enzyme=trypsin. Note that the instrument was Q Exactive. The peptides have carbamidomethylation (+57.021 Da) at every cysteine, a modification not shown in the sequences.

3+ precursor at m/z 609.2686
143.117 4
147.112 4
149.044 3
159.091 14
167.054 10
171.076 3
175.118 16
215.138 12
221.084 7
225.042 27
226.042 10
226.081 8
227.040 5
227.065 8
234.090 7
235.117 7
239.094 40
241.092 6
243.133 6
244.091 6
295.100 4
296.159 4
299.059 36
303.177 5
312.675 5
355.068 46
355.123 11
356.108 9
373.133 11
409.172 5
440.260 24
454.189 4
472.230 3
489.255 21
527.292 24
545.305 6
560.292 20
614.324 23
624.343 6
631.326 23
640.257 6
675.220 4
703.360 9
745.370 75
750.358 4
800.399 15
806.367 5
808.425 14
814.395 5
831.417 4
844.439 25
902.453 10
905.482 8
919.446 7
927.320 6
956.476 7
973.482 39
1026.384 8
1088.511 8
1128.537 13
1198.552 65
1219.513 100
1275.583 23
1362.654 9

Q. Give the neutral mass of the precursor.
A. Take the m/z, subtract 1.00728, multiply what remains by 3, and you get 1824.784 Da.

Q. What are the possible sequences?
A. CTSDPHGN(+0.98)GVWSSPAPR [98%]

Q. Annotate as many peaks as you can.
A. 527.292 [y5]; 440.260 [y4]; 614.324 [y6]; 175.118 [y1]; 800.399 [y7]; 159.091 [W immonium]; 1128.537 [y11]; 1362.654 [y13]; 1026.384 [b10]; 956.476 [y9]; 234.090 [a2]; 927.320 [b9]

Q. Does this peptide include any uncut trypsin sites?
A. Missed cleavages: none.